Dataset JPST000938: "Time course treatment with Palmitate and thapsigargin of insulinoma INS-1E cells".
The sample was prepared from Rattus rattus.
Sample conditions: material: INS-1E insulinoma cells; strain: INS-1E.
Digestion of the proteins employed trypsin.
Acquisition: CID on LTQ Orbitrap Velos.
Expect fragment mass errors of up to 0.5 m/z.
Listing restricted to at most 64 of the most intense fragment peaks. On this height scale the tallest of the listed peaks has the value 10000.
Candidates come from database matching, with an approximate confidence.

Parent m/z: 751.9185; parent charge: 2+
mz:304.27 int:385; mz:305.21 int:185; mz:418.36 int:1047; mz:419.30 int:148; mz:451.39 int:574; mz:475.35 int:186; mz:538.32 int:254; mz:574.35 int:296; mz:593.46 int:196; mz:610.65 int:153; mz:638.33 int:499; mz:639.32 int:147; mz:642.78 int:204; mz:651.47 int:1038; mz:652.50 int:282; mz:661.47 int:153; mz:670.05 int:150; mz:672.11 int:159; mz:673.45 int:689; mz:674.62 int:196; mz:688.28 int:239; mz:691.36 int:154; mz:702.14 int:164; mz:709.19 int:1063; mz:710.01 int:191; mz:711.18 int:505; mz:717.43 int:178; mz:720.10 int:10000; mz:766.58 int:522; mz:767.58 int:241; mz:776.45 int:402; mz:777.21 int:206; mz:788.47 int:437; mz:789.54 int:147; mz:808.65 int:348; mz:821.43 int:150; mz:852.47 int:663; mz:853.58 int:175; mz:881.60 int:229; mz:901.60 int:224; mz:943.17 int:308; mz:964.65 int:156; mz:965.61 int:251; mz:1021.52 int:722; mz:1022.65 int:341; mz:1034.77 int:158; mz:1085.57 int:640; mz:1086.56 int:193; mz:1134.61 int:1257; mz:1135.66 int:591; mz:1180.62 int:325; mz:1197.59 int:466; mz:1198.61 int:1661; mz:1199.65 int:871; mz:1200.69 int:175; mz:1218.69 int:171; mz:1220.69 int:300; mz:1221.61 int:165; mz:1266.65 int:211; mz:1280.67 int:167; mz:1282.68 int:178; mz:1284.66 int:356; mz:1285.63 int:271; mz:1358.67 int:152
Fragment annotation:
y1 451.39
y2 538.32
y3 651.47
y4 766.58
y5 881.60
y7 1085.57
b1 418.36
b5 852.47
b6 965.61
b1 isotope 419.30
y3 isotope 652.50
y4 isotope 767.58
b5 isotope 853.58
y7 isotope 1086.56
Best match: (+304.21)-LGM(+15.99)DDLSK(+304.21), highly likely, 90%
Monoisotopic mass: 1501.8272 Da
Mass error: -3.1 ppm
Intensity explained: 19%
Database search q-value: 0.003
Measured neutral mass: 1501.822 Da